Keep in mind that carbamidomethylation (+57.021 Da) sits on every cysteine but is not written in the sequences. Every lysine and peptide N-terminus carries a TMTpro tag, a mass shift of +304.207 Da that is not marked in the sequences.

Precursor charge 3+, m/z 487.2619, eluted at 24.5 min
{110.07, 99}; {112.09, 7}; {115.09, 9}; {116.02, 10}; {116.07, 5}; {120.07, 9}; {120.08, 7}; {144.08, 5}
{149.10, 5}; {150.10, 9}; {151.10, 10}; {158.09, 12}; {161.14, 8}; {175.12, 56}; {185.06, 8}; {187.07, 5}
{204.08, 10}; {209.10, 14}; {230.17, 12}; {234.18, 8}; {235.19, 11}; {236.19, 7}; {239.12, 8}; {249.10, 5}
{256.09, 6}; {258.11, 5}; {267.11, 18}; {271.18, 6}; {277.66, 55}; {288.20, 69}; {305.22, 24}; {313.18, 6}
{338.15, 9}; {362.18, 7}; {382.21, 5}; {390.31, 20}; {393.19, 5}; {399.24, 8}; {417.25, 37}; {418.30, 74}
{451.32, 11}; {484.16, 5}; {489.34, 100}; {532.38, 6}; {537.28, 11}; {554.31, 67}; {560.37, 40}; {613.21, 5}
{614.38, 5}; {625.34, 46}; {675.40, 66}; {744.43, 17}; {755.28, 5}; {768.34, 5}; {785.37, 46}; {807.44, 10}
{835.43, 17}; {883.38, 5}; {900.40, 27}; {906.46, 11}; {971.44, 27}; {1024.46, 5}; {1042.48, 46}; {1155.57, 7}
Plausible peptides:
- LAADCAHELR (prob. 99%)
PTMs: only the fixed ones
Error: +4.4 ppm
Matched intensity: 83%
Neutral mass: 1458.764 Da
Stretches of unproven order: none
Peaks accounted for: 110.07 -> immonium H | 112.09 -> immonium R-NH3 | 158.09 -> y1-NH3 | 175.12 -> y1 | 187.07 -> int. AD | 209.10 -> int. AH | 239.12 -> int. HE-CO | 249.10 -> int. HE-H2O | 258.11 -> int. AAD | 267.11 -> int. HE | 271.18 -> y2-NH3 | 277.66 -> y4++ | 288.20 -> y2 | 305.22 -> whole tag | 313.18 -> y5++ | 338.15 -> int. AHE | 390.31 -> a1 | 393.19 -> y6++ | 399.24 -> y3-H2O | 417.25 -> y3 | 418.30 -> b1 | 489.34 -> b2 | 532.38 -> a3 | 537.28 -> y4-NH3 | 554.31 -> y4 | 560.37 -> b3 | 625.34 -> y5 | 675.40 -> b4 | 768.34 -> y6-NH3 | 785.37 -> y6 | 807.44 -> a5 | 835.43 -> b5 | 883.38 -> y7-NH3 | 900.40 -> y7 | 971.44 -> y8 | 1024.46 -> y9-H2O | 1042.48 -> y9

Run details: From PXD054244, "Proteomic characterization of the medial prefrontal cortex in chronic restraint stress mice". The material is from Mus musculus. Digestion of the proteins employed trypsin. The instrument in this experiment was Orbitrap Fusion Lumos.